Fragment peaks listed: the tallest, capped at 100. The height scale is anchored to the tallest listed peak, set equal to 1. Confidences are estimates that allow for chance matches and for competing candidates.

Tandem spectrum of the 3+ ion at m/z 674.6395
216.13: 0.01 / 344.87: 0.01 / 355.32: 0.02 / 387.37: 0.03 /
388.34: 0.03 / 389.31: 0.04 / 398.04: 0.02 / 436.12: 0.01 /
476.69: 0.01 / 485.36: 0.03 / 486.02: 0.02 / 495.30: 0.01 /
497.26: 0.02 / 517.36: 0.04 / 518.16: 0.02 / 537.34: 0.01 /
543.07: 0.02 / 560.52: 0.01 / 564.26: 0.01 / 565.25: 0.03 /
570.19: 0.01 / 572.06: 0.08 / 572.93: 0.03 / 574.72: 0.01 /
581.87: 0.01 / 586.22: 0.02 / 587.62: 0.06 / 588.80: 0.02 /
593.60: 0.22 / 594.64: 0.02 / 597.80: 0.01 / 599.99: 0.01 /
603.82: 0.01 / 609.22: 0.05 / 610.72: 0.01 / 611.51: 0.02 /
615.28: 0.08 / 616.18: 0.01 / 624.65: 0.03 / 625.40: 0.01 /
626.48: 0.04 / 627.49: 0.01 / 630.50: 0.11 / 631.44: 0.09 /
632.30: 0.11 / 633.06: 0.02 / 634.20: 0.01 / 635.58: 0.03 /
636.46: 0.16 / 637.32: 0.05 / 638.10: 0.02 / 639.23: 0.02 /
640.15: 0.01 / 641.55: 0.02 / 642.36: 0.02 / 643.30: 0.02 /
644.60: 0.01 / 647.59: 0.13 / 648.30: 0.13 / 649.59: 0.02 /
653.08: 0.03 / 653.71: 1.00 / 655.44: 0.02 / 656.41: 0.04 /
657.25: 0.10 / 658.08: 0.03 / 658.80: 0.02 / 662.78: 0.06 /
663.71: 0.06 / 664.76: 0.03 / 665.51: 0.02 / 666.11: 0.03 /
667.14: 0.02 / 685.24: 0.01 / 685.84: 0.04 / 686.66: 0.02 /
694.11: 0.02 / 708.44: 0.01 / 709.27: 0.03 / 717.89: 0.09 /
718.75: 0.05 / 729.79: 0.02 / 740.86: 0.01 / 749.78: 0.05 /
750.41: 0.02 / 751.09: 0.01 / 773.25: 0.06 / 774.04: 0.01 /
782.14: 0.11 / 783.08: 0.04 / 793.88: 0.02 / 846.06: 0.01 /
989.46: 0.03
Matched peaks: 565.25 is y4 | 517.36 is y8²⁺ | 717.89 is y12²⁺ | 782.14 is y13²⁺ +K | 593.60 is y15³⁺ +SK | 989.46 is b9 | 630.50 is y16-H2O³⁺ | 636.46 is y5 or y16³⁺
Top candidate: DESKKTANDM[+15.9949]IHAENM[+15.9949]R, confident, 99%
Elemental formula: C79H132N26O32S2 | Monoisotopic mass: 2020.8942 Da | Backbone bonds with an ion: 5 of 16 | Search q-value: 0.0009 | From protein: Moesin (Msn, P26041) | Residues whose order the peaks leave open: D1-E2, S3-K4, T6-D9, M10-A13, E14-R17

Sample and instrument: Sample from Mus musculus. Recorded for this sample: run type: fraction series; material: bone marrow-derived macrophage conditioned medium; medium: serum-free medium; time: 24 hours culture; extract: SDS-PAGE gel slices, in-gel trypsin digest. Digest: trypsin. Instrument | LTQ Orbitrap. The fragment scans are low resolution (about ±0.5 m/z).